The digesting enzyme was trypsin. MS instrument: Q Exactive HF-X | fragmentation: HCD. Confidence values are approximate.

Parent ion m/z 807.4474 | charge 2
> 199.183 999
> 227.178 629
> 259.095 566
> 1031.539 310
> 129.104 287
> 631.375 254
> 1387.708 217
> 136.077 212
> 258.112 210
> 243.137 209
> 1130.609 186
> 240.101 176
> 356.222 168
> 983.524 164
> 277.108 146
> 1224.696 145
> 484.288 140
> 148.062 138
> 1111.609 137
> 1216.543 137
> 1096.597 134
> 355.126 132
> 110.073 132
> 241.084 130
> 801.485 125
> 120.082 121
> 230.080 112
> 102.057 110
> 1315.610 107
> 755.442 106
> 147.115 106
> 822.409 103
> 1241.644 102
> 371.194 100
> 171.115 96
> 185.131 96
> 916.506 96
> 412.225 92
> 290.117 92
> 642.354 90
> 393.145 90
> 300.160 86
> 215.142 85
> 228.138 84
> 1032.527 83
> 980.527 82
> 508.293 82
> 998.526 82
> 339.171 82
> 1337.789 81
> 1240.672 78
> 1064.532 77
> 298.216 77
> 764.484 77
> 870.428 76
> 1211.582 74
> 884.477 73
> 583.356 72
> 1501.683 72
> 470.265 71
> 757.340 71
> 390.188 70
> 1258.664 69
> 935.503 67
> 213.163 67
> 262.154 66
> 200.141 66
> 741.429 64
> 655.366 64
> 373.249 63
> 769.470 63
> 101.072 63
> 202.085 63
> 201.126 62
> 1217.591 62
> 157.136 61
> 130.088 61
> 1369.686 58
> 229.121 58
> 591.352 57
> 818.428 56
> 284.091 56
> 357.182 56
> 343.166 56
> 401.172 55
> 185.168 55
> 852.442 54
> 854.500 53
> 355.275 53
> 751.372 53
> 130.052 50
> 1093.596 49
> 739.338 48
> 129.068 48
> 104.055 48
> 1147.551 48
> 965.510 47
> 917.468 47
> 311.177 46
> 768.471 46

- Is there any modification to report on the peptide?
  No, there is none to report.

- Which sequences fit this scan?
  IIEQVDDGIKLIEE
ID confidence: near certain, 99%
Also possible: nothing close

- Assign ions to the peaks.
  {"199.183": "a2", "227.178": "b2", "259.095": "y2-H2O", "1031.539": "y9", "631.375": "y5", "1387.708": "y12", "258.112": "internal-EQ", "243.137": "internal-IE", "1130.609": "y10", "240.101": "internal-EQ-H2O", "356.222": "b3", "983.524": "b9", "277.108": "y2", "1224.696": "b11", "484.288": "b4", "148.062": "y1", "1111.609": "b10", "801.485": "y7", "102.057": "immonium E", "1241.644": "y11-NH3", "371.194": "internal-IEQ", "171.115": "internal-GI", "916.506": "y8", "215.142": "internal-IE-CO", "228.138": "internal-QV", "339.171": "internal-EQV-H2O", "1337.789": "b12", "1240.672": "y11-H2O", "870.428": "b8", "583.356": "b5", "470.265": "internal-IEQV", "390.188": "y3", "1258.664": "y11", "200.141": "internal-QV-CO", "101.072": "immonium Q", "1369.686": "y12-H2O", "357.182": "internal-EQV", "343.166": "internal-QVD", "401.172": "internal-DDGI", "355.275": "internal-IKL", "130.052": "y1-H2O", "1093.596": "b10-H2O", "965.510": "b9-H2O"}

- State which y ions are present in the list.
  y1, y2, y3, y5, y7, y8, y9, y10, y11 and y12.

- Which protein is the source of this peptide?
  RNA-binding protein (KII88_07650, A0AB35G144, Leuconostoc gelidum), residues 275 to 288 (shared; other genes: 2).

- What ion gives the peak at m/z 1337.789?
  The peak at m/z 1337.789 comes from b12, that is, the first 12 residues (IIEQVDDGIKLI), charge 1+.